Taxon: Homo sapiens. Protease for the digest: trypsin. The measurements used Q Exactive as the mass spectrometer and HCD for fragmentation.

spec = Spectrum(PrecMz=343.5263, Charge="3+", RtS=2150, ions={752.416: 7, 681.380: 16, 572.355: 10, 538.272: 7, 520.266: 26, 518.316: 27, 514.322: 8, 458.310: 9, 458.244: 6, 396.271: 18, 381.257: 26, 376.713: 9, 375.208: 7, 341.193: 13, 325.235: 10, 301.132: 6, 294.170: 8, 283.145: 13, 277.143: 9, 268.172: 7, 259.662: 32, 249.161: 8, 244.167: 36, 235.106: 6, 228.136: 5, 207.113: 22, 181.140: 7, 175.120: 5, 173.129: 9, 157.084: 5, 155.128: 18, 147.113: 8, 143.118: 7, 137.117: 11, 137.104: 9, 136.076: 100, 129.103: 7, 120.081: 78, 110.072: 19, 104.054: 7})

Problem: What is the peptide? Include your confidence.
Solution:
#1 LYAYHLSR(+6) (high, 99%)

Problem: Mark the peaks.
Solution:
| m/z | ion |
|---|---|
| 136.076 | immonium Y |
| 259.662 | y4++ |
| 518.316 | y4 |
| 381.257 | y3 |
| 207.113 | internal YA-CO |
| 110.072 | immonium H |
| 681.380 | y5 |
| 341.193 | y5++ |
| 376.713 | y6++ |
| 249.161 | a2 |
| 181.140 | y1 |
| 752.416 | y6 |
| 268.172 | y2 |
| 235.106 | internal YA |
| 458.244 | y7++ |
| 301.132 | internal YH |

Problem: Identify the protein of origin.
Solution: Dipeptidyl peptidase 3 (DPP3, Q9NY33), residues 32 to 39.

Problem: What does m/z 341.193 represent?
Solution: Peak m/z 341.193 -> y5++: the last 5 residues (YHLSR), charge 2+.